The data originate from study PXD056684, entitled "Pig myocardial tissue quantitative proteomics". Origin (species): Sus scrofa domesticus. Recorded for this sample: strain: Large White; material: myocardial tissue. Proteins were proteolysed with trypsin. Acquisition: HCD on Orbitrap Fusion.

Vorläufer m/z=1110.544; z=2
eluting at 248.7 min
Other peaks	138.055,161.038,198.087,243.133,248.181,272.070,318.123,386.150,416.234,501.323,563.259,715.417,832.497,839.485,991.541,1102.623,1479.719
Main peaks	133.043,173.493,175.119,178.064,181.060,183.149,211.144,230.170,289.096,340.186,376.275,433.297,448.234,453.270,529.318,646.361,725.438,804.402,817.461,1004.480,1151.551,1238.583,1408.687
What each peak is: 175.119 = y1 | 448.234 = y3 | 563.259 = y4 | 804.402 = y6 | 1004.480 = y8 | 1151.551 = y9 | 1238.583 = y10 | 1408.687 = y12 | 1479.719 = y13 | 289.096 = b2 | 386.150 = b3 | 318.123 = y2-NH3 | 272.070 = b2-NH3 | 133.043 = a1 | 340.186 = int PLE | 453.270 = int PLEL
Possible identities:
1) C[Carbamidomethyl]QPLELAGLSFAELQDLC[Carbamidomethyl]R (firm, 99%)
Chemical formula: C95H154N26O31S2; Intensity explained: 40%; Backbone bonds with an ion: 11 of 18; Neutral mass: 2219.073 Da